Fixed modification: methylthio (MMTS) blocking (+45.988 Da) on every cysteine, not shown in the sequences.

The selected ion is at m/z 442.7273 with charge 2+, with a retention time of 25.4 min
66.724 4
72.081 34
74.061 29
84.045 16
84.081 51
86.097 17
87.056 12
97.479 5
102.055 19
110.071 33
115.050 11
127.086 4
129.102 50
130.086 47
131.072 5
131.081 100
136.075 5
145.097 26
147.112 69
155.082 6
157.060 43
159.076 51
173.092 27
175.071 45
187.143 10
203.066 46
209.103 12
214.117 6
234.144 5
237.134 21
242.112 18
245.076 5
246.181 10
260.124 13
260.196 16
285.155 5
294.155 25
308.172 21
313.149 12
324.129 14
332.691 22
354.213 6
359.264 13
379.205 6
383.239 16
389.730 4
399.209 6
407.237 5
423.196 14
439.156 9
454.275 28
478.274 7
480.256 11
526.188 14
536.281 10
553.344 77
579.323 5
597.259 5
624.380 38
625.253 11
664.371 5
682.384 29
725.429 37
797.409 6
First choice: SDEGHVLK
Reliability: confident
Calculated mass: 883.4399 Da
Cleavages seen: 6 of 7
Protein match: Dolichyl-phosphate-mannose--protein mannosyltransferase 4 (PMT4, P46971)
Explained peaks:
V immonium	72.081
E-H2O immonium	84.045
K-NH3 immonium	84.081
L/I immonium	86.097
E immonium	102.055
H immonium	110.071
y1-H2O	129.102
y1-NH3	130.086
y1	147.112
a2	175.071
b2	203.066
y2	260.196
internal GHV	294.155
internal EGH	324.129
y6-H2O^2	332.691
y3	359.264
y7^2	399.209
internal GHVL	407.237
internal EGHV	423.196
internal DEGH	439.156
b5	526.188
y5	553.344
a6	597.259
b6	625.253
y6-H2O	664.371
y6	682.384
y7	797.409
Probably co-isolated: SATAVAHVK (2+), giving b2 159.076, y2 246.181, b3 260.124, y3 383.239, y4 454.275, y6 624.380, y7 725.429

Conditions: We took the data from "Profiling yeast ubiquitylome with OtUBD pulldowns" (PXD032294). Sample: Saccharomyces cerevisiae. Experimental condition: material: whole cell lysate, affinity pulldown eluate; medium: YPD; time: mid-exponential phase. Protein cleavage by trypsin. Note that the instrument was Q Exactive.